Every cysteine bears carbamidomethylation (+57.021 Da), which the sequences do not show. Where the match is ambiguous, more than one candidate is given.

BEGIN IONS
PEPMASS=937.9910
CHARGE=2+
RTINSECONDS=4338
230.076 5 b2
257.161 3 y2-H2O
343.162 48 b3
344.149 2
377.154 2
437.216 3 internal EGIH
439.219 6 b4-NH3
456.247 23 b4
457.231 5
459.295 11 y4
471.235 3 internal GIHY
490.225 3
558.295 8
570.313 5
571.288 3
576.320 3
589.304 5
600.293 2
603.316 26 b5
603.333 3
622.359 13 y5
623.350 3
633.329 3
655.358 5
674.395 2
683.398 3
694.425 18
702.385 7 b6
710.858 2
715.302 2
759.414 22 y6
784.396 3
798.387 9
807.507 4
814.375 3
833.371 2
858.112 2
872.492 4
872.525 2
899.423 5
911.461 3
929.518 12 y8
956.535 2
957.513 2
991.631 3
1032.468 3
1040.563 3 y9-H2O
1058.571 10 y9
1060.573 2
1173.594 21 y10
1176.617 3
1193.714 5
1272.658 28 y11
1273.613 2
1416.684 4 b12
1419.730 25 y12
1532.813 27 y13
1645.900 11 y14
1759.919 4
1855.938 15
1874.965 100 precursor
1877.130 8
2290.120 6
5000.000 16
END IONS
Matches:
1. NDILFVDEGIHYAIQK [very strong]
Modifications: none; Molecular formula: C86H131N21O26; Calculated monoisotopic mass: 1873.9574 Da; Precursor error: +5.3 ppm; Share of listed intensity explained: 69%; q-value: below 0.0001
Likely co-fragmented peptide: EVDIIITTALIPGKPAPK (2+, m/z 938.56): 344.149 [b3]; 457.231 [b4]; 570.313 [b5]; 683.398 [b6]; 694.425 [y7]; 807.507 [y8]; 956.535 [b9]; 991.631 [y10]

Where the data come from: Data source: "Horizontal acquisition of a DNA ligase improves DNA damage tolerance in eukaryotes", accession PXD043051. Origin (species): Adineta vaga. Sample conditions: material: whole animal soluble protein extract. Protein cleavage by trypsin. Acquisition instrument: timsTOF Pro.